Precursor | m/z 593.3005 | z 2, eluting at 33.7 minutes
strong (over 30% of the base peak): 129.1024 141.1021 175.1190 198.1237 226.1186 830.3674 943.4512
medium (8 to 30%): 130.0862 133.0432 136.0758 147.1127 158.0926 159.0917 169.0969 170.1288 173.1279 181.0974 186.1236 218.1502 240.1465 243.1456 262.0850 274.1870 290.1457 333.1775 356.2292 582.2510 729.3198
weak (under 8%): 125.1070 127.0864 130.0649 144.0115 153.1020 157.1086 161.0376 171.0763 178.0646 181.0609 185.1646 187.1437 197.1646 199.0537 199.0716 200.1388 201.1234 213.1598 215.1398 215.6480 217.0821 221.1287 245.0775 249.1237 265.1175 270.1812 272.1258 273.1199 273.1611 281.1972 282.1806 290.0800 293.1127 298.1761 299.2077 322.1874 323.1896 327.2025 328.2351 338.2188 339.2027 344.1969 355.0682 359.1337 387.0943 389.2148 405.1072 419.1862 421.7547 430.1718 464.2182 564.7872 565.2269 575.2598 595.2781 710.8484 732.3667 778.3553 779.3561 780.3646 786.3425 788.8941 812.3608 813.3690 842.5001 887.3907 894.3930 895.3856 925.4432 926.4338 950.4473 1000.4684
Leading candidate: GK(+57.02)ITFYEDR
Match confidence: 0.70
Other possibilities: (+57.02)-GKITFYEDR [0.05]
Ions assigned (best match): 136.08 imm Y, 157.11 y1-H2O, 158.09 y1-NH3, 175.12 y1, 187.14 IT-CO internal, 215.14 IT internal, 217.08 ED-CO internal, 221.13 TF-CO internal, 226.12 b2-NH3, 243.15 b2, 245.08 ED internal, 249.12 TF internal, 265.12 YE-CO internal, 273.12 y2-NH3, 290.15 y2, 293.11 YE internal, 299.21 K(+57.02)I internal, 328.24 a3, 338.22 b3-H2O, 339.20 b3-NH3, 356.23 b3, 419.19 y3, 564.79 y8 2+, 565.23 y4-NH3, 582.25 y4, 729.32 y5, 812.36 y6-H2O, 830.37 y6, 925.44 y7-H2O, 943.45 y7

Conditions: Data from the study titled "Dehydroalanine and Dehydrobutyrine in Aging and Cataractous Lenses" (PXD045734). The biological material was derived from Homo sapiens. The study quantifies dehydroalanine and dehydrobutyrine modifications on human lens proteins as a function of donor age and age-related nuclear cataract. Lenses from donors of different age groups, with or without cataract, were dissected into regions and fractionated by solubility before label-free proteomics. Sample conditions: material: lens fiber cells; extract: urea-insoluble fraction; lens region: cortex. The proteins were cleaved with trypsin. Fragment spectra were generated by HCD and measured on Q Exactive.